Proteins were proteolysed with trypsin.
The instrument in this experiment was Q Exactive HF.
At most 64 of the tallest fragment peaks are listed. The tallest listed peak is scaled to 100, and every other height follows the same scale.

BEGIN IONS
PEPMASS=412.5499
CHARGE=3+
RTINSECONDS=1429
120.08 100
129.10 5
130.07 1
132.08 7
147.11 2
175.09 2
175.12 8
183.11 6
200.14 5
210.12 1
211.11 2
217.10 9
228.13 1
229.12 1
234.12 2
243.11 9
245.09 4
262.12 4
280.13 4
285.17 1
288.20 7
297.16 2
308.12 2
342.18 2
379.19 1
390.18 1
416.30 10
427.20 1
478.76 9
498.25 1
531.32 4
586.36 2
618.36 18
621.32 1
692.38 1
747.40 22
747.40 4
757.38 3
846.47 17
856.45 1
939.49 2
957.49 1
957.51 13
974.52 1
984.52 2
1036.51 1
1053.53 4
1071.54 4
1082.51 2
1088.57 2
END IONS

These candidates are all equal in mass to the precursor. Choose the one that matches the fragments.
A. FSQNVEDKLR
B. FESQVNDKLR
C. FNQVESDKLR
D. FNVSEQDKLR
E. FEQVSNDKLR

Option C: FNQVESDKLR. Number of matched b and y ions: 5 for A, 5 for B, 11 for C, 7 for D and 5 for E.

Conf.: 99%
Ion assignments: F immonium at 120.08, y1+ at 175.12, y3-NH3++ at 200.14, internal VE-H2O at 211.11, internal QV at 228.13, internal VE at 229.12, a2+ at 234.12, internal NQ at 243.11, b2-NH3+ at 245.09, b2+ at 262.12, y2+ at 288.20, internal NQV at 342.18, b3+ at 390.18, y3+ at 416.30, y8-H2O++ at 478.76, y4+ at 531.32, y5+ at 618.36, y6+ at 747.40, y7+ at 846.47, y8-NH3+ at 957.49, y8+ at 974.52, y9-NH3+ at 1071.54, y9+ at 1088.57